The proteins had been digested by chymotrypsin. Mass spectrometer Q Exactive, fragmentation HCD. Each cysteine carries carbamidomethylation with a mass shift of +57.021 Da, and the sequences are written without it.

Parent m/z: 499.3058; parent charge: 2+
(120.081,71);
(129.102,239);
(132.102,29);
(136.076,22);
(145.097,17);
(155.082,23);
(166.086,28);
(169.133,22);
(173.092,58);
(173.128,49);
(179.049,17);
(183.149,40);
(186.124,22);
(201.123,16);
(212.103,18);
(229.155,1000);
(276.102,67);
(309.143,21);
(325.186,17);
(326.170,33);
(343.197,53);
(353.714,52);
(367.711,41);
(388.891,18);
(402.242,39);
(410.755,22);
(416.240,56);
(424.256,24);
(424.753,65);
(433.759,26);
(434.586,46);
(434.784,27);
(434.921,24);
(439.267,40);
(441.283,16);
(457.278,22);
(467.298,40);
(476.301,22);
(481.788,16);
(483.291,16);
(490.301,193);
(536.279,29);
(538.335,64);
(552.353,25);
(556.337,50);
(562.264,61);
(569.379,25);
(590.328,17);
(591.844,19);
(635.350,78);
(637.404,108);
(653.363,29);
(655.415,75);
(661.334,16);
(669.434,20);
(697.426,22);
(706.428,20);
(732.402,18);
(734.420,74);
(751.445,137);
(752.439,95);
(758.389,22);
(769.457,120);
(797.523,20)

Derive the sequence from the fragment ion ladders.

The precursor appears at m/z 499.3058 with charge 2+; its neutral mass is 996.597 Da.

With water plus a proton (19.018) as the starting point, the y ladder from the C-terminus reads:
y1 132.102: +113.084 = L/I
y2 229.155: +97.053 = P
y3 343.197: +114.042 = N
y? 669.434: +326.237 = residues not identified by this step
y? 797.523: +128.089 = K
Remainder from the last y ion to MH+: 200.08 = a gap (could be A + E, in either order)

b-ion ladder, read starting at the N-terminus, from a single proton (1.007):
b? 457.278: +456.271 = residues not identified by this step
b? 655.415: +198.137 = possibly V + V
b? 769.457: +114.042 = N
The whole peptide (MH+ - H2O) lies 210.14 above the last b ion, matching a gap (could be L/I + P, in either order)

Given the precursor mass, the b ion at 457.278 and the y ion at 669.434 break bonds that are 128.10 apart: K

These singly charged ions give only part of the sequence: {200.08}KK{198.137}NPL. Each L may be isoleucine.

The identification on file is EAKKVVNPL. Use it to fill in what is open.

200.08: EA, 200.080 by calculation
198.137: VV, 198.137 by calculation
The whole peptide comes to 996.597 Da, against 996.597 measured.

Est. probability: 0.99
Matched peaks: y1 (132.10) | y2 (229.16) | y3 (343.20) | y6 (669.43) | y7 (797.52) | y8 2+ (434.78) | b4 (457.28) | b6 (655.42) | b7 (769.46) | b8 2+ (433.76) | y3-H2O (325.19) | y3-NH3 (326.17) | y4-H2O (424.26) | b4-H2O (439.27) | b5-H2O (538.34) | b6-H2O (637.40) | b7-H2O (751.45) | b7-NH3 (752.44) | b8-H2O 2+ (424.75) | a2 (173.09) | p-H2O 2+ (490.30) | int. NP (212.10) | int. KVVN (441.28)